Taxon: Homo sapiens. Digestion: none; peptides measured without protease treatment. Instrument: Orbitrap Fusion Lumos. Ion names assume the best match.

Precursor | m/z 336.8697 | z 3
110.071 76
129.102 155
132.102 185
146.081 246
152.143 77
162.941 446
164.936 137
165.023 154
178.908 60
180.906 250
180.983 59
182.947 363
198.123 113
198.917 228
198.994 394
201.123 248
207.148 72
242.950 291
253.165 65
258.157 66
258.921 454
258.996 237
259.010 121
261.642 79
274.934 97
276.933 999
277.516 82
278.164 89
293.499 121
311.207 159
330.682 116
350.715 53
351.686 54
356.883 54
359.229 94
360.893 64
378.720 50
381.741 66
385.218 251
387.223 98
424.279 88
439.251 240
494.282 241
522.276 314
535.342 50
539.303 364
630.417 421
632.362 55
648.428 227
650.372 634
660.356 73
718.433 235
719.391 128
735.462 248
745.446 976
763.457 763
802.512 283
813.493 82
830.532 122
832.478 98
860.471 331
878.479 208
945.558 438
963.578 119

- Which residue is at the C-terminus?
  Leucine or isoleucine (L/I).

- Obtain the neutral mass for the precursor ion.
  1007.587 Da, obtained as 3 × (m/z − 1.00728).

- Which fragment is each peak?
  110.07: H immonium
132.10: y1
201.12: a2
261.64: b4++
359.23: y3
385.22: b3
439.25: b7++
494.28: a4
522.28: b4
535.34: int LRHK
632.36: b5-H2O
650.37: b5
735.46: a6
745.45: b6-H2O
763.46: b6
860.47: b7-NH3

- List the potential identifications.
  DLRHKLNL, probability 98%